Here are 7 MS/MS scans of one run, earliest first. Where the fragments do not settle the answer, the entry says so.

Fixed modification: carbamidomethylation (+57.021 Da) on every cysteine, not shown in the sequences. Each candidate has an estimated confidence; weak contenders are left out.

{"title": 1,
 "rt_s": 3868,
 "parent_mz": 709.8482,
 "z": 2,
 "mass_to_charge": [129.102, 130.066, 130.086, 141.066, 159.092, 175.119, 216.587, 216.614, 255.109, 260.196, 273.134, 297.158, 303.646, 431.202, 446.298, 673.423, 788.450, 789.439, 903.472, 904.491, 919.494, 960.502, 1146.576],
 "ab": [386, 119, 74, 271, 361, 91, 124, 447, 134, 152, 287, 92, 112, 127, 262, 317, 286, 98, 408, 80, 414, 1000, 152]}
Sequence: no peptide assigned
Measured neutral mass: 1417.682 Da

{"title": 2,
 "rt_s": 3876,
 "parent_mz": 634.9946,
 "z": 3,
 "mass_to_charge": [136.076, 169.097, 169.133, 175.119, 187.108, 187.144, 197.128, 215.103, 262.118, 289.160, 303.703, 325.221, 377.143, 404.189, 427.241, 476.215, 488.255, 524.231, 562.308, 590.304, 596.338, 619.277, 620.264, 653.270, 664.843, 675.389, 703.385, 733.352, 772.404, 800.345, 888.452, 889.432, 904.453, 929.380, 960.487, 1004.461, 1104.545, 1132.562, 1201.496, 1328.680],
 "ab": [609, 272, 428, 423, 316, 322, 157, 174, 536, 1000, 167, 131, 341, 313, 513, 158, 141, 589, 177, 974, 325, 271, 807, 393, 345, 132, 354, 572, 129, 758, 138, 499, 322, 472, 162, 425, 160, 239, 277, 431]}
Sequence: unidentified
Measured neutral mass: 1901.962 Da

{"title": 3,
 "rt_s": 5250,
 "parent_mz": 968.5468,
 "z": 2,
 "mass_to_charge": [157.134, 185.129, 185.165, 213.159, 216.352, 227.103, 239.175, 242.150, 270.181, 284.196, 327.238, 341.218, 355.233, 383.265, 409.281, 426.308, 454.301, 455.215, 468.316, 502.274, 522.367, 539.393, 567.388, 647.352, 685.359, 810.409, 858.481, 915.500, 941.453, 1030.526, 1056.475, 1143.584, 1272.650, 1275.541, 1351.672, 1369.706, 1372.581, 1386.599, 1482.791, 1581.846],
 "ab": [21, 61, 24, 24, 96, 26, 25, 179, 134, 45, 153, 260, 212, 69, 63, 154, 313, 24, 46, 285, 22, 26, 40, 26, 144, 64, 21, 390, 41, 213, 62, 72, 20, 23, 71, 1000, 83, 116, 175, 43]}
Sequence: AIGLVIPELNGKLDGAAQR with an M+1 precursor
Reliability: likely
Measured neutral mass: 1935.079 Da (M+1 peak)
Fragment ions: y9 (915.500); b5 (454.301); y5 (502.274); b4 (355.233); b3 (242.150); a5 (426.308); a4 (327.238); int. GLV (270.181); int. IGLV (383.265); b2 (185.129); int. IGL (284.196); b6 (567.388); a6 (539.393); a2 (157.134); y8 (858.481)

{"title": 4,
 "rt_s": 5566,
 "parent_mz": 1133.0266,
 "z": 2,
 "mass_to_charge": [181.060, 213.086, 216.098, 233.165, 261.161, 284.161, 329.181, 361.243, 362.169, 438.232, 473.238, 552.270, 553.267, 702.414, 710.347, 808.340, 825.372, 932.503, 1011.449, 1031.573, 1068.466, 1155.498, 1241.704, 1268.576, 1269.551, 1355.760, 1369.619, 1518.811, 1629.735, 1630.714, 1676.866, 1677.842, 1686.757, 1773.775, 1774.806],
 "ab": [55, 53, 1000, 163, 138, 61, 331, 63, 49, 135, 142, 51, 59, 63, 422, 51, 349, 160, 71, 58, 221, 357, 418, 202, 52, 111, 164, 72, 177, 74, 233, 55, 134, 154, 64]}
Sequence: unidentified
Measured neutral mass: 2264.039 Da
Part of the spectrum fits: FIETVGTYNPLVTENQVTLK, 2+, precursor 1133.60. Ions: b2 (261.161); y3 (361.243); y6 (702.414); y8 (932.503); y9 (1031.573); y11 (1241.704); y12 (1355.760); y13 (1518.811)

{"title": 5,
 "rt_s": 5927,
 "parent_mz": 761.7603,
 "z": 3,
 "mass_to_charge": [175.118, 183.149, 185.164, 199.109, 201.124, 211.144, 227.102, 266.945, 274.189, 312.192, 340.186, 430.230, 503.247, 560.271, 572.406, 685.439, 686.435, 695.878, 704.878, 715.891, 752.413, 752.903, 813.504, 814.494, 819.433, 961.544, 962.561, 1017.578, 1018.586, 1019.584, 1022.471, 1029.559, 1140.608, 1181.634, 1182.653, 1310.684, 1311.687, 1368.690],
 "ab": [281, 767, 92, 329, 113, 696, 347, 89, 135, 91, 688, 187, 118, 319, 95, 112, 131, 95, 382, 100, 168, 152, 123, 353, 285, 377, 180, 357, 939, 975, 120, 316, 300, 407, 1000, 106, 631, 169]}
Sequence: no reliable match
Measured neutral mass: 2282.259 Da

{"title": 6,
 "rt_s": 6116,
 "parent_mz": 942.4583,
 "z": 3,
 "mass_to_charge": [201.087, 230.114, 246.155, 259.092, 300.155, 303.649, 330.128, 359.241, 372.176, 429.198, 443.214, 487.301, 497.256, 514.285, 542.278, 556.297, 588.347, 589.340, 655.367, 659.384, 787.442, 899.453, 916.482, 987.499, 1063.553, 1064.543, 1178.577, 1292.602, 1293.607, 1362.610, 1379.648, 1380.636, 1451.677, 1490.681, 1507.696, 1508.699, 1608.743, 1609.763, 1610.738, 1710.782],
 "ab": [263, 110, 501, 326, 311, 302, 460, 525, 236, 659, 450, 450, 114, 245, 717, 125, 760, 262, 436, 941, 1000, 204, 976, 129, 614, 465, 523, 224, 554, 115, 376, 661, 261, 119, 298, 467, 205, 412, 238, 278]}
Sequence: no reliable match
Measured neutral mass: 2824.353 Da
Part of the spectrum fits: VAEEIIFNAQTTGASNDFEQATQLAR, 3+, precursor 942.13. Ions: y2 (246.155); b3 (300.155); y3 (359.241); b4 (429.198); y4 (487.301); y5 (588.347); b6 (655.367); y6 (659.384); y7 (787.442); b8 (916.482); y9 (1063.553); y10 (1178.577); y12 (1379.648)

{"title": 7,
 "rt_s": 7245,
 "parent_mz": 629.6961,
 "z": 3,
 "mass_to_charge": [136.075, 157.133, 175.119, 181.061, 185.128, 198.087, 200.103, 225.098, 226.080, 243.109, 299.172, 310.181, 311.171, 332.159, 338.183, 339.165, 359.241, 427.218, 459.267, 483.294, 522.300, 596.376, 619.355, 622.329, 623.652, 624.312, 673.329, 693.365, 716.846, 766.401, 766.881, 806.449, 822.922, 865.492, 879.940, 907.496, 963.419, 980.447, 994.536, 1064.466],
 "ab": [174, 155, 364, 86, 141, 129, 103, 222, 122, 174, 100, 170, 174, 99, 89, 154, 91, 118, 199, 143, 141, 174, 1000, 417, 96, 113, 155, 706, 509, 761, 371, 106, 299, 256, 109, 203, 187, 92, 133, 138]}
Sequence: no confident match
Measured neutral mass: 1886.066 Da

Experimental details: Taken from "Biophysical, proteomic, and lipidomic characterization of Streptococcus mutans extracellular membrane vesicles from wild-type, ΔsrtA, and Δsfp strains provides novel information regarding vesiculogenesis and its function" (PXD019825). In terms of species, the sample is from Streptococcus mutans serotype C. Streptococcus mutans wild type and deletion mutants of sortase A and the 4'-phosphopantetheinyl transferase Sfp were compared. These runs are the proteomes of cytoplasmic membrane preparations from each strain. The design tests how the gene deletions change the membrane proteome. Sample conditions: material: cytoplasmic membrane; medium: Terleckyj defined medium; genotype: sfp deletion. The protease used was trypsin. MS used: Q Exactive HF.